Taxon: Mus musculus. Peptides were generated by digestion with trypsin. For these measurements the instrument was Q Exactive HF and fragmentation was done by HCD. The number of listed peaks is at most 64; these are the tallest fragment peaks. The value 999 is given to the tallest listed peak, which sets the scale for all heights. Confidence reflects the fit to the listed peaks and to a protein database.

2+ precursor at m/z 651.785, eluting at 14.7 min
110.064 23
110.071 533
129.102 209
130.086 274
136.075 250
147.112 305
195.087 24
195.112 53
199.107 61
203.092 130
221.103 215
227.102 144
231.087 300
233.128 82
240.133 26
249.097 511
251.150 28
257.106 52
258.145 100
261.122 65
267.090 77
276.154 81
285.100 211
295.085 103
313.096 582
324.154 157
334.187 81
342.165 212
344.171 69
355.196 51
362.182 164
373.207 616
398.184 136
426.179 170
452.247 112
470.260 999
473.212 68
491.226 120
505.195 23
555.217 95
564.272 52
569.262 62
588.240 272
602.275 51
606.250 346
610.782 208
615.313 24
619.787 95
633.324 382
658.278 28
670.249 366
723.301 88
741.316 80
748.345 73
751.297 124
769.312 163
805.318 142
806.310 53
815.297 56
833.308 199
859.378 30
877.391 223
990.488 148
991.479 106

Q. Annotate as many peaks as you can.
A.
  470.26 y_4+
  373.21 y_3+
  313.10 b_2+
  110.07 H immonium
  249.10 b_2-CH4SO+
  633.32 y_5+
  670.25 b_5+
  606.25 b_5-CH4SO+
  147.11 y_1+
  130.09 y_1-NH3+
  136.08 Y immonium
  877.39 y_7+
  285.10 a_2+
  129.10 y_1-H2O+
  833.31 b_6+
  426.18 b_3+
  362.18 b_3-CH4SO+
  769.31 b_6-CH4SO+
  324.15 PPE internal
  227.10 PE internal
  805.32 a_6+
  398.18 a_3+
  491.23 b_4-CH4SO+
  452.25 y_4-H2O+
  295.09 b_2-H2O+
  258.15 y_2-H2O+
  619.79 parent-CH4SO++
  555.22 b_4+
  233.13 YP-CO internal
  276.15 y_2+
  748.35 y_6+
  261.12 YP internal
  199.11 PE-CO internal
  815.30 b_6-H2O+
  195.11 PP internal
  564.27 y_9++
  355.20 y_3-H2O+
  859.38 y_7-H2O+
  251.15 HL internal
  615.31 y_5-H2O+

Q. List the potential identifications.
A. [Formyl]-M[Oxidation]HLEDYPPEK (90%)

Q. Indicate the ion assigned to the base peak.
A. The ion y_4+ accounts for m/z 470.260: the last 4 residues (PPEK), charge 1+.

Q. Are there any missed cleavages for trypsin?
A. No site was missed.